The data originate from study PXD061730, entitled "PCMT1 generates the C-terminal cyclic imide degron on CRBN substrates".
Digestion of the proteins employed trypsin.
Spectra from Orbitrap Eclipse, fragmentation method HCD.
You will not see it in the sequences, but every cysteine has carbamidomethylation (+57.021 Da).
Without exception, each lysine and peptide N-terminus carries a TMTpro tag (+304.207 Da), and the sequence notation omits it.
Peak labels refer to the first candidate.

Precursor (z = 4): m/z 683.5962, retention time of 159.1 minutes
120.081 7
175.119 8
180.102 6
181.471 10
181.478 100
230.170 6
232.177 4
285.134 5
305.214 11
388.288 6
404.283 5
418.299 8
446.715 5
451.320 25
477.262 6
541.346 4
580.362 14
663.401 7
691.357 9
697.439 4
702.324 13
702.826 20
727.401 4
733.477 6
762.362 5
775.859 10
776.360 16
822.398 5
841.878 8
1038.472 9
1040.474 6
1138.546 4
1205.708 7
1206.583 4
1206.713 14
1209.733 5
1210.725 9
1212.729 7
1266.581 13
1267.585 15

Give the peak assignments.
y1 at 451.320, y2 at 580.362, y3 at 727.401, b2 at 477.262, b4 at 691.357, b5 at 822.398, b7 at 1038.472, b9 at 1266.581, b10++ at 702.324, b11++ at 775.859, y3-CH4SO at 663.401, Imm-F at 120.081, intact tag at 305.214, b10++ isotope at 702.826, b11++ isotope at 776.360, b9 isotope at 1267.585

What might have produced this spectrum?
{"GDVDMSEVEHFMPILM[Oxidation]EK": "fairly high, 95%"}

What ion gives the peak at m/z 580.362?
At m/z 580.362 the ion is y2, which denotes the last 2 residues (EK), charge 1+.

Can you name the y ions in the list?
y1, y2 and y3.

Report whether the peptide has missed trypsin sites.
None were missed.